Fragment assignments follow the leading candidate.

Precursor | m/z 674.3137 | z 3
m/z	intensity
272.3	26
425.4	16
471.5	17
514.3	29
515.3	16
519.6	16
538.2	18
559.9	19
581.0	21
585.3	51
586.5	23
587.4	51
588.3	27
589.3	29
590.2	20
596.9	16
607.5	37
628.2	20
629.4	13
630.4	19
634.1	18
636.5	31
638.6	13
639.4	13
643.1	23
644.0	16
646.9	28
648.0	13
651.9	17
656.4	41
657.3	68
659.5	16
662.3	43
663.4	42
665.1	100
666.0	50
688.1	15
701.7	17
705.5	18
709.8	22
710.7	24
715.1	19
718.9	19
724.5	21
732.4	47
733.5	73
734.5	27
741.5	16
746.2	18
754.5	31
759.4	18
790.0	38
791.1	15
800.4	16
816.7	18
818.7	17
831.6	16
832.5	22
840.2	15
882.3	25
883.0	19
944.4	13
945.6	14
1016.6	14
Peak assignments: 272.3 = y2, 514.3 = y4, 585.3 = y5, 732.4 = y6, 831.6 = y7, 733.5 = y12^2, 790.0 = y13^2, 718.9 = b12^2, 754.5 = b13^2, 636.5 = b11-18^2, 538.2 = y9^2 or b5-18
Peptide call: EQNAIDKM[Oxidation]DEVM[Oxidation]AEIPR
Est. probability: 0.50
Other candidates: EQNALDKM[Oxidation]DEVM[Oxidation]AEIPR, probability 0.50
The I/L forms fit the peaks equally well.
Neutral mass: 2019.919 Da

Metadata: Species listed for the study: Bathymodiolus thermophilus and Bathymodiolus azoricus. Sample conditions: material: gill tissue. Proteolytic enzyme: trypsin. Fragments were measured at unit resolution, so match them within 0.5 m/z.